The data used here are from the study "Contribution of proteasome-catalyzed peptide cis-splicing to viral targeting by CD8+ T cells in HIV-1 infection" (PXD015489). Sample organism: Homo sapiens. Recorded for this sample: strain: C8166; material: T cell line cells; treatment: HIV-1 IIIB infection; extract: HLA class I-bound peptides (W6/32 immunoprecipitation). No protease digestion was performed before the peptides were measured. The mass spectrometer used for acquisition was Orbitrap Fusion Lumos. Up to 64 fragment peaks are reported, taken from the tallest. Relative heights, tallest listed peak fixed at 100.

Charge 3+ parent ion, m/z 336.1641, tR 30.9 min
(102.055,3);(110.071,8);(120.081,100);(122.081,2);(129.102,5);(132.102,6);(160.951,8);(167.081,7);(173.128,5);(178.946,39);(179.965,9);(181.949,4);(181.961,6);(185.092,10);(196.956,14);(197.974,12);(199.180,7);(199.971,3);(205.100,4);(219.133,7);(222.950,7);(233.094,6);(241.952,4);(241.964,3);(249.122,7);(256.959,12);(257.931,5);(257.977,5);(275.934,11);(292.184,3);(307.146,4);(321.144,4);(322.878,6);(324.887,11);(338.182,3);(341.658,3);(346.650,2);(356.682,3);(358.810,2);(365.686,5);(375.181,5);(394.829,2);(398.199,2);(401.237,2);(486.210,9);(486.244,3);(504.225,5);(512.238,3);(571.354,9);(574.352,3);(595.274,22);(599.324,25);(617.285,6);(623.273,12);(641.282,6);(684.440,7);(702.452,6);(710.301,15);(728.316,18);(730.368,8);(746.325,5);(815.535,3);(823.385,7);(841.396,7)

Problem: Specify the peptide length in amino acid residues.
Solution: 8 amino acid residues.

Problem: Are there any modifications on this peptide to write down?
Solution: No reportable modification.

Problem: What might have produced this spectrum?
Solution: FEMSRHSL
Certainty: near certain

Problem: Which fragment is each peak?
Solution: Imm-E (102.055); Imm-H (110.071); Imm-F (120.081); y1+ (132.102); y2+ (219.133); a2+ (249.122); y3-H2O+ (338.182); y6-H2O++ (356.682); y6++ (365.686); internal MSR (375.181); internal EMSR (504.225); internal MSRH (512.238); y5+ (599.324); y6+ (730.368); y7-H2O+ (841.396)

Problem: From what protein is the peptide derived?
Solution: HLA class II histocompatibility antigen gamma chain (CD74, P04233), residues 191 to 198.

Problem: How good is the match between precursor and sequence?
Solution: Using the theoretical m/z of 336.1640, one obtains an error of +0.3 ppm.